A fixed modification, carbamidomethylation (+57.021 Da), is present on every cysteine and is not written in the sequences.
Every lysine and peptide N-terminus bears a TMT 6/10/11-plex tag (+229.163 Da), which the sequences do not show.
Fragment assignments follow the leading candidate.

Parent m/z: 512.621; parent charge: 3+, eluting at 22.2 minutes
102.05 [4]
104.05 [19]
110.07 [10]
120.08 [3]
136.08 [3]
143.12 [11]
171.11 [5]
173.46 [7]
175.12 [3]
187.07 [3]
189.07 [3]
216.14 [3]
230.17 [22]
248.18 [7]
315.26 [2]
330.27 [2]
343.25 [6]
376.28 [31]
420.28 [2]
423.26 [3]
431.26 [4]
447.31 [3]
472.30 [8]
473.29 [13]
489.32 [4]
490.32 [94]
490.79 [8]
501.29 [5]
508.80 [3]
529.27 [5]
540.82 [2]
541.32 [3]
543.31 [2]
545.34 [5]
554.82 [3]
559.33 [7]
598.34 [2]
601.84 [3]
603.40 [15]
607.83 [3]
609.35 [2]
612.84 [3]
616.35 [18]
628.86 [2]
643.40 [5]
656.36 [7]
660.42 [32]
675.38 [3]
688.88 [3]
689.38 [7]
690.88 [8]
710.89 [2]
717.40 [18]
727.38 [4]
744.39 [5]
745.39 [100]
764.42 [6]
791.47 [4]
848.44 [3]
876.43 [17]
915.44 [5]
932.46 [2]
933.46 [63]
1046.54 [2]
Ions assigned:
ion	m/z
y1	376.28
y2	490.32
y3	603.40
y4	660.42
y5	791.47
b1	343.25
b2	472.30
b3	559.33
b4	616.35
b5	745.39
b6	876.43
b7	933.46
b8	1046.54
y2-NH3	473.29
y4-NH3	643.40
b3-H2O	541.32
b4-H2O	598.34
b5-H2O	727.38
b7-H2O	915.44
a1	315.26
a5	717.40
a6	848.44
int GL-CO	143.12
int GL	171.11
int GE	187.07
int MG	189.07
imm. E	102.05
imm. M	104.05
whole tag	230.17
Peptide candidates:
#1 IESGEMGLNK, probability 99%
PTMs: only the fixed ones; Molecular formula: C60[13C]8H116N14[15N]2O21S; Matched intensity: 78%; Protein: EF-hand calcium-binding domain-containing protein 14 (EFCAB14, O75071); Location: 140-149; Species: Homo sapiens; Precursor neutral mass: 1534.841 Da

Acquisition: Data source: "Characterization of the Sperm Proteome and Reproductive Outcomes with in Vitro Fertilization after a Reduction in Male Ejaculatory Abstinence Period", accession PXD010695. The sample originates from Homo sapiens. The protein sample was treated with trypsin for digestion. How were the spectra acquired? On Orbitrap Fusion, using HCD.